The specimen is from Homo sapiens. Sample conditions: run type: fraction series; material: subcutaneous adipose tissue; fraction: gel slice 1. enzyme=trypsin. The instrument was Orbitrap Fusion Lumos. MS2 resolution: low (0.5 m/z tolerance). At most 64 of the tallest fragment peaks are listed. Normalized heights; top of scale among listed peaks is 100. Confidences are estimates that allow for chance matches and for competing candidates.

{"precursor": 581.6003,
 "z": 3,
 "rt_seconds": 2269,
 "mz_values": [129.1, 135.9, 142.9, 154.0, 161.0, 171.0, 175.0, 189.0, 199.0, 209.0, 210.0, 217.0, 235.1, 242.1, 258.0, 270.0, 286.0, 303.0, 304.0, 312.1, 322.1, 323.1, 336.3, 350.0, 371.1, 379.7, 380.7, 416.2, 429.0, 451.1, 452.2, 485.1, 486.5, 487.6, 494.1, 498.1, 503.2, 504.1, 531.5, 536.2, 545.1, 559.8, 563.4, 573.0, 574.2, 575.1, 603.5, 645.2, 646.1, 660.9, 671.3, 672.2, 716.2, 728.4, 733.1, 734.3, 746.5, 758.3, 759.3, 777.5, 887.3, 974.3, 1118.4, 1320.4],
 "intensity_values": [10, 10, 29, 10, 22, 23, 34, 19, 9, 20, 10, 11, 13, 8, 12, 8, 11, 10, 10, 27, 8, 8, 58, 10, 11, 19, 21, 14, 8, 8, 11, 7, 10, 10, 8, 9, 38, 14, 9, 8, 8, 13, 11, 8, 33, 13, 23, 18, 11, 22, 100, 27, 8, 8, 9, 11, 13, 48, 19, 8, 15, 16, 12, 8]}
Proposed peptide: STSM(ox)DSGSSESPASLKR
Confidence: 0.99
Calculated mass: 1741.7789 Da
Explained intensity: 65%
Bond coverage: 15 of 16
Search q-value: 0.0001
Organism: Homo sapiens
Neutral mass: 1741.779 Da
Residues whose order the peaks leave open: S1-T2
Annotated peaks:
- 161.0: a2
- 171.0: b2-H2O
- 175.0: y1
- 189.0: b2
- 258.0: b3-H2O
- 270.0: b5 2+
- 286.0: y2-NH3
- 303.0: y2
- 336.3: y6 2+
- 379.7: y7 2+
- 416.2: y3
- 429.0: b9 2+
- 485.1: y4-H2O
- 487.6: y9 2+
- 503.2: y4
- 504.1: y4 isotope
- 531.5: y10 2+
- 559.8: y11 2+
- 574.2: y5
- 575.1: y5 isotope
- 603.5: y12 2+
- 660.9: y13 2+
- 671.3: y6
- 672.2: y6 isotope
- 734.3: y14 2+
- 758.3: y7
- 759.3: y7 isotope
- 777.5: y15 2+
- 887.3: y8
- 974.3: y9
- 1118.4: y11
- 1320.4: y13